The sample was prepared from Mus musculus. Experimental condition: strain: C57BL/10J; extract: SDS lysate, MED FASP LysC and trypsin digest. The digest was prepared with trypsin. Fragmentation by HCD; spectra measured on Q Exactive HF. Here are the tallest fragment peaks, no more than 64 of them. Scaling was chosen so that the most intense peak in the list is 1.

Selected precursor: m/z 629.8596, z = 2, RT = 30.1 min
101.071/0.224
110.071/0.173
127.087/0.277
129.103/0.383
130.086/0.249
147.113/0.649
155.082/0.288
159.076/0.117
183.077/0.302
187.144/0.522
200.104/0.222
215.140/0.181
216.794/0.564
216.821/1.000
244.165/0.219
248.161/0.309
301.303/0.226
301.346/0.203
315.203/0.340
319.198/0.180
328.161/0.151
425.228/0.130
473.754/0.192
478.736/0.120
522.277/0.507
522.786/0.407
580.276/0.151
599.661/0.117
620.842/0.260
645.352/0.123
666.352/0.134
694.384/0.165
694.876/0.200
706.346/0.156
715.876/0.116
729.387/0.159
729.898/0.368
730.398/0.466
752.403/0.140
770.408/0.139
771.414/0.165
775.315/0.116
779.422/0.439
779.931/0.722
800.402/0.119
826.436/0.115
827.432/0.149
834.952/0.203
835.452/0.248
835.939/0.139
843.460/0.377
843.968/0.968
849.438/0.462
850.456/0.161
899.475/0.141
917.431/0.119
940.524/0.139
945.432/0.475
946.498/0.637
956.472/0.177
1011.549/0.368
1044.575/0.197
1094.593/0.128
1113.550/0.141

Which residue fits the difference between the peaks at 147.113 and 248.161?
Observed 101.048, residue mass 101.048, matched to threonine (T).

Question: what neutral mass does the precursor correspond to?
First m/z − 1.00728, then × 2: 1257.705 Da.

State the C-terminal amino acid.
Residue: lysine (K).

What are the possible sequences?
TLEQARQLATK
Estimated probability: 0.99

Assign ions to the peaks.
- y1 +K, 147.113
- y2 +T, 248.161
- y3 +A, 319.198
- y9, 1044.575
- y9++, 522.786
- b2 +TL, 215.140
- b7, 827.432
- b8 +L, 940.524
- b9 +A, 1011.549
- y1-H2O, 129.103
- y1-NH3, 130.086
- b10-H2O, 1094.593
- a2, 187.144
- precursor-H2O++, 620.842
- immonium Q, 101.071

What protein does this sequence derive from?
Microtubule-actin cross-linking factor 1, isoforms 6/7 (Macf1, Q69ZZ9), residues 1478 to 1488.

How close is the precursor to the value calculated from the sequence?
From the calculated m/z, 629.8593, an error of +0.4 ppm follows.

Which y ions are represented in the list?
y1, y2, y3 and y9.